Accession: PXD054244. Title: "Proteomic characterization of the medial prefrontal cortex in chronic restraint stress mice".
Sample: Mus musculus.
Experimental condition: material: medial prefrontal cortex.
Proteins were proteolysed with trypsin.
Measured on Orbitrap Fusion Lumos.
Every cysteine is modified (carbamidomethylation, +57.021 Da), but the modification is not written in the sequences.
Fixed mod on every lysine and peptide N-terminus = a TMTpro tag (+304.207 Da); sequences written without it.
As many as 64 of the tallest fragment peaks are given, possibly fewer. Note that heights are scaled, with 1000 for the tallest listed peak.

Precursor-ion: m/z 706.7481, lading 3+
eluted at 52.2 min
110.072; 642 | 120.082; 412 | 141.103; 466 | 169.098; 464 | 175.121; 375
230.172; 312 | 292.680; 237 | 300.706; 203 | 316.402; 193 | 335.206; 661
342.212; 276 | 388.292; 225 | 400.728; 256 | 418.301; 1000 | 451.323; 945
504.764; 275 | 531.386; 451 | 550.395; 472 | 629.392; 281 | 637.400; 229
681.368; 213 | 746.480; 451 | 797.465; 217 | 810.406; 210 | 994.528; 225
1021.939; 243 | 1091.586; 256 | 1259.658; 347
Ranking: {"IISQLPAPALEYETLR": "99%"}
Molecular formula: C91[13C]7H161N21[15N]2O28
Intensity explained: 33%
Backbone bonds with an ion: 9 of 15
Protein match: Dystonin (Dst, Q91ZU6)
Neutral mass: 2117.222 Da
Residues whose order the peaks leave open: S3-Q4, P6-A7, A9-L10, Y12-L15
Ions assigned:
* 175.12 = y1
* 418.30 = b1
* 531.39 = b2
* 681.37 = y5
* 746.48 = b4
* 810.41 = y6
* 994.53 = y8
* 1091.59 = y9
* 1259.66 = y11